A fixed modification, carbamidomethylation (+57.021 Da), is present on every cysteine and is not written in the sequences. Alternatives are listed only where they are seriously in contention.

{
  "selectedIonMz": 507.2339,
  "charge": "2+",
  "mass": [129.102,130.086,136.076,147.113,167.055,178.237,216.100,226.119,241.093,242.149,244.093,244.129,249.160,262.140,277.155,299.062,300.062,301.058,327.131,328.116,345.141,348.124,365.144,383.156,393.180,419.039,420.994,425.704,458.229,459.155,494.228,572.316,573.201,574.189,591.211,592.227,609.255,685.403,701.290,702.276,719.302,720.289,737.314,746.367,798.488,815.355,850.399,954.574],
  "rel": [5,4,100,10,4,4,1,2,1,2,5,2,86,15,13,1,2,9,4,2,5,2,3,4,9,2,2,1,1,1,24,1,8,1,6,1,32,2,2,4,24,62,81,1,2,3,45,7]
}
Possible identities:
1. YLQDTMDK (secure, 99%)
Modifications: none
Formula: C43H68N10O16S
Calculated mass: 1012.4535 Da
Mass error: -0.3 ppm
Backbone bonds with an ion: 7 of 7
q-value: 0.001
Source protein: Small ribosomal subunit protein uS15m (LOC113494267, A0A7E5VJ66)
Position in protein: 117-124
Neutral mass: 1012.453 Da
Peak identities: 147.11 (y1), 262.14 (y2), 393.18 (y3), 494.23 (y4), 609.26 (y5), 737.31 (y6), 850.40 (y7), 425.70 (y7²⁺), 277.16 (b2), 129.10 (y1-H2O), 130.09 (y1-NH3), 244.13 (y2-H2O), 592.23 (y5-NH3), 719.30 (y6-H2O), 720.29 (y6-NH3), 249.16 (a2), 216.10 (int(QD-CO)), 242.15 (int(LQ)), 244.09 (int(QD)), 327.13 (int(QDT-H2O)), 345.14 (int(QDT)), 348.12 (int(DTM)), 136.08 (imm. Y)

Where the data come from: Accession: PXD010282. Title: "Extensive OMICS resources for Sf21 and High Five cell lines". Organisms in this study: Spodoptera frugiperda and Trichoplusia ni. Conditions of this sample: strain: High Five; material: cells; extract: tryptic peptides, high pH reversed-phase prefractionated; method: MaxQuant Andromeda peak list, HCD FTMS. The sample was digested using trypsin. Note that fragments of known charge are reported as if singly charged.